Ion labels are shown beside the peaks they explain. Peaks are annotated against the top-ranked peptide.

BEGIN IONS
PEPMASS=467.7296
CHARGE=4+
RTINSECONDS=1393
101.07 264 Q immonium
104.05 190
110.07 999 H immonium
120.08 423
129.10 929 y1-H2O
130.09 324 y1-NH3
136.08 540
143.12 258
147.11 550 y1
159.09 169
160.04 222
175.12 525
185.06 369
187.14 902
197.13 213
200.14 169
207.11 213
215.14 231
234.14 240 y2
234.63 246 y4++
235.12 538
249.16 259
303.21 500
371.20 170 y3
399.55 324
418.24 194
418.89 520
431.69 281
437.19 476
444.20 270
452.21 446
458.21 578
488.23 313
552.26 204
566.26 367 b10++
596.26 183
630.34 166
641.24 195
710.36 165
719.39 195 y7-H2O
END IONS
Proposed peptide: SGQHELSLIQPTAPHSK, carrying a calcium ion in place of two protons (+37.947 Da) at an undetermined site
Reliability: low, 40%
Runners-up: none in contention
Neutral mass: 1866.889 Da

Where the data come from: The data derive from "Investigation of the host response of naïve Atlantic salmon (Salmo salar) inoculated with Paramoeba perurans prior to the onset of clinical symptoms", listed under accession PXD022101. Taxonomy: Salmo salar. Sample conditions: material: blood serum. Proteins were cut into peptides with trypsin. Spectra were recorded on Q Exactive using HCD fragmentation.